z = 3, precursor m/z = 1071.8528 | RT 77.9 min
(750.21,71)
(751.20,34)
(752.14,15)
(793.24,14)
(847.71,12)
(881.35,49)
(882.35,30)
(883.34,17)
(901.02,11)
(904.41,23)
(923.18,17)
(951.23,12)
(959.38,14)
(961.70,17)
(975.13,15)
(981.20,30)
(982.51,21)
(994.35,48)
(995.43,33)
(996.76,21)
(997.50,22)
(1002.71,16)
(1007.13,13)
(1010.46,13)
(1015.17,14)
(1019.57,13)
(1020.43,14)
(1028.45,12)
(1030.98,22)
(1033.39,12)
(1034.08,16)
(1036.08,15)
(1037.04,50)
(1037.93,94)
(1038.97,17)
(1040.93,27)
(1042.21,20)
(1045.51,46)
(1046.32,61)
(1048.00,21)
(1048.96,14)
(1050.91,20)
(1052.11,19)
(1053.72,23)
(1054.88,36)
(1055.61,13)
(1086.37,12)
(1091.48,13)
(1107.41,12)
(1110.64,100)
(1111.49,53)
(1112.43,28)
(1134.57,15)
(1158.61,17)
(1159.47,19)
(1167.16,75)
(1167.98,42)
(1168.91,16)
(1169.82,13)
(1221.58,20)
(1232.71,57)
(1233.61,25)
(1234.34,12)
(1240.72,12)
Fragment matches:
| m/z | ion |
|---|---|
| 750.21 | y_6 |
| 881.35 | y_7 +M |
| 994.35 | y_8 +I |
| 1107.41 | y_9 +I |
| 1221.58 | y_10 +N |
| 1040.93 | y_18++ |
| 793.24 | b_7 |
| 904.41 | b_16++ |
| 1110.64 | b_20++ |
| 1167.16 | b_21++ +I |
| 1232.71 | b_22++ +M |
| 751.20 | y_6 isotope |
| 882.35 | y_7 isotope |
| 995.43 | y_8 isotope |
Best hit: (+57.02)-VVLHDGDPNEPVSDYINANIIMPEFETK (prob. 20%); else VVLH(+57.02)DGDPNEPVSDYINANIIMPEFETK (prob. 10%); else other (prob. 70%)
Positional isomers that this scan does not fully resolve.
Observed mass: 3212.537 Da

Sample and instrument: Digestion enzyme: trypsin. Ion dissociation was performed by CID. Low-resolution MS/MS; allow 0.5 m/z on fragment masses.